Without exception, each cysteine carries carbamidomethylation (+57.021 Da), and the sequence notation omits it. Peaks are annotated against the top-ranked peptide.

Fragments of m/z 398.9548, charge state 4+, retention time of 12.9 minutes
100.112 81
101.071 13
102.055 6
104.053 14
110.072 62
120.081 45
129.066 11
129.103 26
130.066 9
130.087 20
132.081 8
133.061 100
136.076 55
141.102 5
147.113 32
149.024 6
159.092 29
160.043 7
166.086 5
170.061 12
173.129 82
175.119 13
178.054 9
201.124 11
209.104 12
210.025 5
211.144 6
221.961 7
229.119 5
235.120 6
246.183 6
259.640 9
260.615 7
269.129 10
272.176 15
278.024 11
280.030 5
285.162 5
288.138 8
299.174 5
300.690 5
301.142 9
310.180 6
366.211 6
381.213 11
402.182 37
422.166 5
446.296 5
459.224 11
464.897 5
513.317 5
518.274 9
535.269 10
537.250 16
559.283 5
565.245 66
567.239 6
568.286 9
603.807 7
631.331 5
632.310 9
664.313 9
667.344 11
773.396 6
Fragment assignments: 147.113 = y1+, 310.180 = y2+, 381.213 = y3+, 518.274 = y4+, 259.640 = y4++, 568.286 = y9++, 603.807 = y10++, 464.897 = y11+++, 201.124 = b2+, 129.103 = y1-H2O+, 130.087 = y1-NH3+, 559.283 = y9-H2O++, 173.129 = a2+, 102.055 = imm. E, 110.072 = imm. H, 136.076 = imm. Y, 159.092 = imm. W
Candidate peptides:
1. SLWAHTELHHAYK: 90%
PTMs: none
Chemical formula: C74H105N21O19
Precursor mass error: +0.3 ppm
Backbone bonds with an ion: 7 of 12
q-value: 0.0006
Protein match: Plakophilin-2 (PKP2, Q99959)
Protein's organism: Homo sapiens
Measured neutral mass: 1591.790 Da

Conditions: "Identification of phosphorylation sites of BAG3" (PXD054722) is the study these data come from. The sample material stems from Homo sapiens. Anti-FLAG immunoprecipitation of BAG3-FLAG, SDS-PAGE, band excision, in-gel trypsin digestion; EASY-nLC 1000 nanoLC, homemade C18 column, Q Exactive Plus DDA (top 20), phospho-S/T/Y search in Proteome Discoverer 2.4. The sample: strain: HEK293; material: cells; genotype: BAG3-FLAG + CaMKIIβ(D-S)-Myc overexpression; extract: anti-FLAG immunoprecipitate, BAG3 gel band, trypsin digest. Proteins were cut into peptides with trypsin. How were the ions fragmented? By HCD.